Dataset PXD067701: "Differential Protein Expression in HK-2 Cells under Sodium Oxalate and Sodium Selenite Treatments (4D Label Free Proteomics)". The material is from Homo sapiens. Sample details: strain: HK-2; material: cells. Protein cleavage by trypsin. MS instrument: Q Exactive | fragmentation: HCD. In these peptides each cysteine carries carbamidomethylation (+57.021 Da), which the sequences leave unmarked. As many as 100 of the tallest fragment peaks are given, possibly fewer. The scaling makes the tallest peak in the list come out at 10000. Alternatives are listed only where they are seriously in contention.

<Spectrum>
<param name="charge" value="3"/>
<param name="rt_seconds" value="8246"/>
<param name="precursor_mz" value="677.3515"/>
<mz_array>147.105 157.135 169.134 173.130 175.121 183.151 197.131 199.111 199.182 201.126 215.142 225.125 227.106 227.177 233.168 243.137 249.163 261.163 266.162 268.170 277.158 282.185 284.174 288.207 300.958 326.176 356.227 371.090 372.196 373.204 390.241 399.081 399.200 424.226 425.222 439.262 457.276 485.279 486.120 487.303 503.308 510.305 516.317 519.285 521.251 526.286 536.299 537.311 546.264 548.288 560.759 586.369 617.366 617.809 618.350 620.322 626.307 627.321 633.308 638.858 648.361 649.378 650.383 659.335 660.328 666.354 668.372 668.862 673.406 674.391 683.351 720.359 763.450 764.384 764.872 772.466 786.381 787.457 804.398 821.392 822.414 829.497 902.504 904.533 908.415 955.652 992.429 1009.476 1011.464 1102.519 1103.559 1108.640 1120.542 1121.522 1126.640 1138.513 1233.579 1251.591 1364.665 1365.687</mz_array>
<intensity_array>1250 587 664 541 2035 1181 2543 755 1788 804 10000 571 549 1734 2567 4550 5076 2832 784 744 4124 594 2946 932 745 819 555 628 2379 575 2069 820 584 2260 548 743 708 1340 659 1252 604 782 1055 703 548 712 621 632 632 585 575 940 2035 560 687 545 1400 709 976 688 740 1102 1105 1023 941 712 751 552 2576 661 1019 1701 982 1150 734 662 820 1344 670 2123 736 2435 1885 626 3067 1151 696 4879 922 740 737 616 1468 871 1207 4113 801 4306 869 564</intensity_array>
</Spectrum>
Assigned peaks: 284.174 (y2 +HK) | 399.200 (y3 +D) | 546.264 (y4 +F) | 633.308 (y5 +S) | 821.392 (y7 +TS) | 908.415 (y8 +S) | 1009.476 (y9 +T) | 1138.513 (y10 +E) | 1251.591 (y11 +L) | 626.307 (y11++) | 1364.665 (y12 +I) | 764.384 (y13++ +Y) | 243.137 (b2 +EI) | 666.354 (b5 +FLY) | 266.162 (y2-H2O) | 992.429 (y9-NH3) | 560.759 (y10-H2O++) | 1233.579 (y11-H2O) | 225.125 (b2-H2O) | 372.196 (b3-H2O) | 485.279 (b4-H2O) | 215.142 (a2) | 390.241 (internal LYI) | 424.226 (internal FLY) | 519.285 (internal YILE) | 537.311 (internal IFLY)
Likeliest peptide: EIFLYILETSTSSFDHK
Chance of being right: 99%
Formula: C94H140N20O30 | Calculated monoisotopic mass: 2029.0044 Da | Share of listed intensity explained: 40% | Cleavages seen: 12 of 16 | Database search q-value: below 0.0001 | Protein: Brefeldin A-inhibited guanine nucleotide-exchange protein 1 (ARFGEF1, Q9Y6D6) | Position in protein: 529-545 | Species: Homo sapiens